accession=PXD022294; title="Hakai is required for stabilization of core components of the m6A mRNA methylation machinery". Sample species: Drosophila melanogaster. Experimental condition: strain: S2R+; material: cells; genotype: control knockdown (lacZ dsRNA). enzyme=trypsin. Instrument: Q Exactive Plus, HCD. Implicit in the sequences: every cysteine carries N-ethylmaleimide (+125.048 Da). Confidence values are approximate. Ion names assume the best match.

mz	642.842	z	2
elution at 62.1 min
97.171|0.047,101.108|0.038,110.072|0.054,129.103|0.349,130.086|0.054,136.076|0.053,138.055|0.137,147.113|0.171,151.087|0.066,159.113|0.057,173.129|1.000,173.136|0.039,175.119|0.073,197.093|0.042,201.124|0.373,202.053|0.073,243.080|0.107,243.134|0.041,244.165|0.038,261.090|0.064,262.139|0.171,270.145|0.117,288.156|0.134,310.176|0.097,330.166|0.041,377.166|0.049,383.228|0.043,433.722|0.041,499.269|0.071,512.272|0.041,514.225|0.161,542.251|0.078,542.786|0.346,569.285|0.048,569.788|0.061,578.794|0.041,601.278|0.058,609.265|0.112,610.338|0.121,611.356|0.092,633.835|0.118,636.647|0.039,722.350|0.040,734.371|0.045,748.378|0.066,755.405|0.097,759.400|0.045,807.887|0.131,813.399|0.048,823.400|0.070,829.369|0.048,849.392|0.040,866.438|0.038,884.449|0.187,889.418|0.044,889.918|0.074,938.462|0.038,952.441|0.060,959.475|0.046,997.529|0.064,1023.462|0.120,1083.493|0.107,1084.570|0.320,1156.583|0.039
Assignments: y1 +K at 147.113, y2 +D at 262.139, y3 +D at 377.166, y4 +H at 514.225, y6 +IK at 755.405, y7 +E at 884.449, y8 +I at 997.529, y8²⁺ at 499.269, y9 +S at 1084.570, y9²⁺ at 542.786, b2 +SI at 201.124, b3 +S at 288.156, b9²⁺ at 512.272, b10²⁺ +D at 569.788, y1-H2O at 129.103, y1-NH3 at 130.086, y7-H2O at 866.438, y7-H2O²⁺ at 433.722, b3-H2O at 270.145, b4-H2O at 383.228, a2 at 173.129, parent-H2O²⁺ at 633.835, internal IE at 243.134, internal SIE at 330.166, immonium K at 101.108, immonium H at 110.072
Best match: SISIEIKHDDK
Probability correct: 99%
Mods: none
Monoisotopic mass: 1283.6721 Da
Bond coverage: 8 of 10
Source protein: Secretory 24CD, isoform C (Sec24CD, M9PC99)
Residues: 888-898
Taxon: Drosophila melanogaster
Measured neutral mass: 1283.669 Da